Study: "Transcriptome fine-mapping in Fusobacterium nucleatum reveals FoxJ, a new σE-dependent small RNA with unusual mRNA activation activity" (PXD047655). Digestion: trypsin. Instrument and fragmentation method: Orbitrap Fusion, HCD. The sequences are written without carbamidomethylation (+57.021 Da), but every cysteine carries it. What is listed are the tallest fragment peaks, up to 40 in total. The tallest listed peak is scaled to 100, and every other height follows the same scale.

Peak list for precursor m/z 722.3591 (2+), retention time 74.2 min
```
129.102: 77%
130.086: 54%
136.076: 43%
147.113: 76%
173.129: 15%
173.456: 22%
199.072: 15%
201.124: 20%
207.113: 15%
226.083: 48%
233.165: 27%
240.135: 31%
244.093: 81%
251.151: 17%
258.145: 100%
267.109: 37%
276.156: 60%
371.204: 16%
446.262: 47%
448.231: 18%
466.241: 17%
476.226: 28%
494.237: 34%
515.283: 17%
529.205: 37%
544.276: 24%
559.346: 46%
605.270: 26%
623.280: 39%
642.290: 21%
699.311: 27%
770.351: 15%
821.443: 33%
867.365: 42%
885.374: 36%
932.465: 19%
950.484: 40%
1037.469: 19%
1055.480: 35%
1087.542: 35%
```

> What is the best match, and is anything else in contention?
ENIHEFDIGIEK
Est. probability: 99%

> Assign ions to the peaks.
y1	147.11
y2	276.16
y4	446.26
y5	559.35
y7	821.44
y8	950.48
y9	1087.54
y9++	544.28
b2	244.09
b4	494.24
b5	623.28
b6	770.35
b7	885.37
b9	1055.48
y1-H2O	129.10
y1-NH3	130.09
y2-H2O	258.15
b2-H2O	226.08
b4-H2O	476.23
b5-H2O	605.27
b7-H2O	867.37
b9-H2O	1037.47
a4	466.24
internal-IH	251.15
internal-HE	267.11
internal-HEFD	529.21

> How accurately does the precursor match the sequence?
The m/z calculates to 722.3594, so the error is -0.4 ppm.